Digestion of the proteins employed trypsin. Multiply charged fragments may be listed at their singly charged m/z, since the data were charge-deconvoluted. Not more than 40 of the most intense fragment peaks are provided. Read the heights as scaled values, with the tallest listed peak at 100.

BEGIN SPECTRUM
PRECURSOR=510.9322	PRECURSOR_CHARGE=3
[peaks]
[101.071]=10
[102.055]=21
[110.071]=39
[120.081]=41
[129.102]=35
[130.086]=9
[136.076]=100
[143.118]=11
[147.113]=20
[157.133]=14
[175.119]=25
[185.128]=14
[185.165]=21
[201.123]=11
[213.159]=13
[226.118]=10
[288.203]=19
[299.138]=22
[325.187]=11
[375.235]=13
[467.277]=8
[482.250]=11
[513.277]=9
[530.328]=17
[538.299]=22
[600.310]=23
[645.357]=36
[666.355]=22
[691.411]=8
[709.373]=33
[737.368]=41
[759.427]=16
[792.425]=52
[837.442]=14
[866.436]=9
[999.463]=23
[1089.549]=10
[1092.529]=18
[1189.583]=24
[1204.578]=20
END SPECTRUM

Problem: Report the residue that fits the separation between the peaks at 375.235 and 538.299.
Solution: Subtraction gives 163.064, which matches the residue mass of tyrosine (Y) (163.063).

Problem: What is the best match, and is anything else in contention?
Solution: VLEPPEAEQYTVR (99%)

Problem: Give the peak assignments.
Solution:
mz,ion
175.12,y1
375.24,y3
538.30,y4
666.36,y5
866.44,y7
1092.53,y9
1189.58,y10
213.16,b2
185.17,a2
101.07,imm. Q
102.06,imm. E
136.08,imm. Y